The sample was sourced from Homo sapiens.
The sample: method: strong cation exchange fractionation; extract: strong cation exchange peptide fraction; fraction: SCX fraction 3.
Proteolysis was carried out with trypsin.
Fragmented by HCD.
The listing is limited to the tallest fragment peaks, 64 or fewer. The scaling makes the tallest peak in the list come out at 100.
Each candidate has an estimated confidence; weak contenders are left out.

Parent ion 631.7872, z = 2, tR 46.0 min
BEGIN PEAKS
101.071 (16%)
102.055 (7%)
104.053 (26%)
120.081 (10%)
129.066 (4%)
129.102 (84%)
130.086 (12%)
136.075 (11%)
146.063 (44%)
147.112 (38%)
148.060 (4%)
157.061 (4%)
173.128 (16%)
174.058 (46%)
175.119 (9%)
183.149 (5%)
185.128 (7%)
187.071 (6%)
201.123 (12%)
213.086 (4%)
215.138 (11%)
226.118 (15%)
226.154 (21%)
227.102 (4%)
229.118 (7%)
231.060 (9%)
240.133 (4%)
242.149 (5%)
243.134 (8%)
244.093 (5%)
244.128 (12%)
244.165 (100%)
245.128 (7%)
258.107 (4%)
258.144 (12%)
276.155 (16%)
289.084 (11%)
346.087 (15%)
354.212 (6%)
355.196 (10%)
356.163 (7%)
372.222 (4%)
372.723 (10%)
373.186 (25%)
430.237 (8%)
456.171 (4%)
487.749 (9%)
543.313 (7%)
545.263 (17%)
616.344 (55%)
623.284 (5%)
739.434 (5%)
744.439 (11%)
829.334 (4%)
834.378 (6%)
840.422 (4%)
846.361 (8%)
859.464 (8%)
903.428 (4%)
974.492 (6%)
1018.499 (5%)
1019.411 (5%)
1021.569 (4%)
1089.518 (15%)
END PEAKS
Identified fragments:
- y1, 147.11
- y2, 244.17
- y3, 372.22
- y5, 616.34
- y6, 744.44
- y6++, 372.72
- y7, 859.46
- y7++, 430.24
- y8, 974.49
- y8++, 487.75
- y9, 1089.52
- y9++, 545.26
- b1, 174.06
- b2, 289.08
- b8, 1019.41
- y1-H2O, 129.10
- y1-NH3, 130.09
- y2-H2O, 226.15
- y3-H2O, 354.21
- y3-NH3, 355.20
- a1, 146.06
- QP internal, 226.12
- DD internal, 231.06
- DK internal, 244.13
- PF internal, 245.13
- DDD internal, 346.09
- PFQ internal, 373.19
- Q immonium, 101.07
- M immonium, 104.05
- F immonium, 120.08
Suggested sequence: [Acetyl]-MDDDKPFQPK (prob. 99%)
Mods: acetylation on the N-terminus | Molecular formula: C55H83N13O19S | Monoisotopic mass: 1261.5649 Da | Precursor mass error: -4.0 ppm | Bonds covered: 8 of 9 | Species: Homo sapiens | Measured neutral mass: 1261.560 Da | Residues the ladder does not order: P6-F7